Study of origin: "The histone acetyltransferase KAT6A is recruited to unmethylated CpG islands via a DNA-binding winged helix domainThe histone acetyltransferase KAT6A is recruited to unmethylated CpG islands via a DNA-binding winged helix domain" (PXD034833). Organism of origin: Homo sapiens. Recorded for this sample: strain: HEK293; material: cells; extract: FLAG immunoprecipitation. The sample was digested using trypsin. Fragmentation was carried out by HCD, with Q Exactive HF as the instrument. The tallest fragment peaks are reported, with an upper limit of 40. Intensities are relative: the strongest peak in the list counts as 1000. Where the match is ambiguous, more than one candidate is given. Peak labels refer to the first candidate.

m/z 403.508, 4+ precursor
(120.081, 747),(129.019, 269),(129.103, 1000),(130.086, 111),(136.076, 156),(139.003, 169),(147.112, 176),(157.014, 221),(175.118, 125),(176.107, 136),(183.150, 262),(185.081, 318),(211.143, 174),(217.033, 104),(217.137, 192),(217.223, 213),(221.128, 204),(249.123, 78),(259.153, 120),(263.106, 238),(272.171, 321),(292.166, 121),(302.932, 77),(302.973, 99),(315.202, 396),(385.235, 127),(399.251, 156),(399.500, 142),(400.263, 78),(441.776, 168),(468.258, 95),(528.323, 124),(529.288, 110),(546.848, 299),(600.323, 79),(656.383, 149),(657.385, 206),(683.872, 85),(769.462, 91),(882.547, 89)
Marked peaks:
| m/z | ion |
|---|---|
| 175.12 | y1 |
| 272.17 | y2 |
| 400.26 | y3 |
| 528.32 | y4 |
| 656.38 | y5 |
| 769.46 | y6 |
| 385.24 | y6^2 |
| 882.55 | y7 |
| 441.78 | y7^2 |
| 546.85 | y9^2 |
| 211.14 | b2-17 |
| 399.25 | p-17^4 |
| 136.08 | immonium Y |
| 399.50 | p-17^4 M+1 |
Best hit: KVYKPIILQQKPR
Reliability: 0.99
Molecular formula: C76H131N21O17 | Monoisotopic mass: 1610.0032 Da | Bond coverage: 8 of 12 | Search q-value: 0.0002 | Measured neutral mass: 1610.003 Da | Stretches of unproven order: K1-K4, P5-I6